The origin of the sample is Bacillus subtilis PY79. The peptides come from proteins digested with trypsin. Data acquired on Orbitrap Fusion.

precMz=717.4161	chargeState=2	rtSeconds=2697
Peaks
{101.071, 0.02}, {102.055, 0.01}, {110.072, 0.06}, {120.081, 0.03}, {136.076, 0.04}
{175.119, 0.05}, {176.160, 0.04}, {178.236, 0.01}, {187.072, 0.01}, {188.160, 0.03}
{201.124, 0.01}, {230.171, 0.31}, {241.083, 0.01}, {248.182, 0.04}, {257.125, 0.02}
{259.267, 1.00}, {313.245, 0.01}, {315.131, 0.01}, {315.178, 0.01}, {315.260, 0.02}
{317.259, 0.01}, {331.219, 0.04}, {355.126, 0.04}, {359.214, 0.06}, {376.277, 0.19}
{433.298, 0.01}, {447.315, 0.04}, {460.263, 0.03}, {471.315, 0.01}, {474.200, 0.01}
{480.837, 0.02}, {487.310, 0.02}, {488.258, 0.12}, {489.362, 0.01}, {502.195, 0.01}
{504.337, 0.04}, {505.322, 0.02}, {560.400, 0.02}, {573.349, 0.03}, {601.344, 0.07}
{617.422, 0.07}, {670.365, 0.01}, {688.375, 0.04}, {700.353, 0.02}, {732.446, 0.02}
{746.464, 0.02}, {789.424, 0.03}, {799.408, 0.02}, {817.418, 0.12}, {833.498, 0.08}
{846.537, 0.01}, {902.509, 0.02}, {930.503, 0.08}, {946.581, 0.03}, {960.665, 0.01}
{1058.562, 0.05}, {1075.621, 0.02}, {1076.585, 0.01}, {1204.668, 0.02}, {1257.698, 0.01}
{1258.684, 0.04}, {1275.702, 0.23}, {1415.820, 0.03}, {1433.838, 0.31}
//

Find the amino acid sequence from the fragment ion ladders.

For the precursor at m/z 717.4161 in charge state 2+, the neutral mass is 1432.818 Da.

y series, C-terminal end first, starting from the mass of water plus a proton (19.018):
y1 376.277: +357.259 = K(+229.16)
y2 504.337: +128.060 = Q
y3 617.422: +113.085 = L/I
y4 746.464: +129.042 = E
y5 833.498: +87.034 = S
y6 946.581: +113.083 = L/I
y7 1075.621: +129.040 = E
Taking the last y ion from MH+ leaves 358.20 = E with the terminal +229.16

b series read N-terminus first; origin at a proton (1.007):
b1 359.214: +358.207 = E with the terminal +229.16
b2 488.258: +129.044 = E
b3 601.344: +113.086 = L/I
b4 688.375: +87.031 = S
b5 817.418: +129.043 = E
b6 930.503: +113.085 = L/I
b7 1058.562: +128.059 = Q
The whole peptide (MH+ - H2O) lies 357.25 above the last b ion, matching K(+229.16)

The sequence assigned to this spectrum is [TMT6plex]-EEISELQK[TMT6plex], and its computed mass is 1432.818 Da. The ladders do not distinguish L from I.

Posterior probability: 99%
Fragment ions:
* 101.07 = imm(Q)
* 102.06 = imm(E)
* 230.17 = tag ion
* 331.22 = a1+
* 359.21 = b1+
* 376.28 = y1+
* 460.26 = a2+
* 487.31 = y2-NH3+
* 488.26 = b2+
* 504.34 = y2+
* 573.35 = a3+
* 601.34 = b3+
* 617.42 = y3+
* 670.37 = b4-H2O+
* 688.38 = b4+
* 746.46 = y4+
* 789.42 = a5+
* 799.41 = b5-H2O+
* 817.42 = b5+
* 833.50 = y5+
* 902.51 = a6+
* 930.50 = b6+
* 946.58 = y6+
* 1058.56 = b7+
* 1075.62 = y7+
* 1433.84 = p+